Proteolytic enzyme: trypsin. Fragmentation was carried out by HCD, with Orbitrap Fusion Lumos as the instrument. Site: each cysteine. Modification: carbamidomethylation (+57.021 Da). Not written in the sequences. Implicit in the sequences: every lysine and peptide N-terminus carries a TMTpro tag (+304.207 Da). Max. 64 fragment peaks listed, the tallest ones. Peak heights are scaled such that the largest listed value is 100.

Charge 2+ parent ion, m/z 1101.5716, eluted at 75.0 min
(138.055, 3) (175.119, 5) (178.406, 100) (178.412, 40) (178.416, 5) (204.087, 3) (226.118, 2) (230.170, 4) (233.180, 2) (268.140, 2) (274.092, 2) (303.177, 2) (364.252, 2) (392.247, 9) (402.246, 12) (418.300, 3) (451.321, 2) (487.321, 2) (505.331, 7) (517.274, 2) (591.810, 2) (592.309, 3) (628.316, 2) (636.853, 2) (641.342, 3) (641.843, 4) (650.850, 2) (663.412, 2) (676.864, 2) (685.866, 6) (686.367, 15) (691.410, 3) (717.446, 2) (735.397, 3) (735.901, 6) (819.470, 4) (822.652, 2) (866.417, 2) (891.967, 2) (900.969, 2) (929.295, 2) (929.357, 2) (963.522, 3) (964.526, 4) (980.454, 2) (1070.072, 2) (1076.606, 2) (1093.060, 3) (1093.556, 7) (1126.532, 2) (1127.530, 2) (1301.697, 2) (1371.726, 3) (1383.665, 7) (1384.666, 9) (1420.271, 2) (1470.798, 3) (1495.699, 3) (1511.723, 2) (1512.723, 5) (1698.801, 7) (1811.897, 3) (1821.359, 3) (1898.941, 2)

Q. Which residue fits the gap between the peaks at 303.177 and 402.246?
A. The spacing of 99.069 matches valine (V), whose residue mass is 99.068.

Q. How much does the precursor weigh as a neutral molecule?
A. It comes to 2201.129 Da, via (m/z − 1.00728) × 2.

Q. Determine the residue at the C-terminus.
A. R, that is, arginine.

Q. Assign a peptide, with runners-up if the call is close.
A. SLWQGSLFNANYDVQR
Estimated confidence: high

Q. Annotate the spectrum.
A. 175.119 is y1, 303.177 is y2, 364.252 is a1, 392.247 is b1, 402.246 is y3, 487.321 is b2-H2O, 505.331 is b2, 517.274 is y4, 663.412 is a3, 691.410 is b3, 819.470 is b4, 963.522 is b6, 1076.606 is b7, 1093.060 is p-NH3++, 1093.556 is p-NH3++ isotope, 1126.532 is y9, 1383.665 is y12, 1384.666 is y12 isotope, 1511.723 is y13

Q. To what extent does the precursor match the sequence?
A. The m/z calculates to 1101.5668, so the error is +4.4 ppm.

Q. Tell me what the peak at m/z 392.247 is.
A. m/z 392.247 represents b1, namely the first residue (S), charge 1+.

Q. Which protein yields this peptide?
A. LRP chaperone MESD (MESD, Q14696), residues 134 to 149.

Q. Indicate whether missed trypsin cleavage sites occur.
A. Count: 0.